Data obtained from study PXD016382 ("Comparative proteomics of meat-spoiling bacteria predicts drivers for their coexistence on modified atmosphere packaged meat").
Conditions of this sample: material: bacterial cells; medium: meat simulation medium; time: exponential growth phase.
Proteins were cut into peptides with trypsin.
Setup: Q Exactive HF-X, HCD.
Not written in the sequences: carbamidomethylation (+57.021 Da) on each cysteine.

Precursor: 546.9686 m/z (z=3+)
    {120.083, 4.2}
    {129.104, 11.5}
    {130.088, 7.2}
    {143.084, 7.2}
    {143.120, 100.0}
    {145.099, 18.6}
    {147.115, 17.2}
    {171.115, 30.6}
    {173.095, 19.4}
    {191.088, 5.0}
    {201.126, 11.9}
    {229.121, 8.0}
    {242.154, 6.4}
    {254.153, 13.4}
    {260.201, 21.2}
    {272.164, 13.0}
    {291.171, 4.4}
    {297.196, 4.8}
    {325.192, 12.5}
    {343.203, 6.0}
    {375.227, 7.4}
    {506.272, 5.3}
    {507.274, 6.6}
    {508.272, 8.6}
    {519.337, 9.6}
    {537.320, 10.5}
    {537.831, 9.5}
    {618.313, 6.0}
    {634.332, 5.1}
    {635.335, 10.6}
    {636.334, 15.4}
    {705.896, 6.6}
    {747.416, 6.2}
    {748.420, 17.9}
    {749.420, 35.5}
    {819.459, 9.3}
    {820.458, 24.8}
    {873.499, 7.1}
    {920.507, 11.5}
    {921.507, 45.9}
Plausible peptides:
#1 VELEN[+0.9840]GHAVLATISGK (uncertain, 50%)
Precursor neutral mass: 1637.884 Da
Fragment matches: 129.104 y1-H2O, 130.088 y1-NH3, 147.115 y1, 201.126 a2, 229.121 b2, 291.171 y3, 705.896 y14++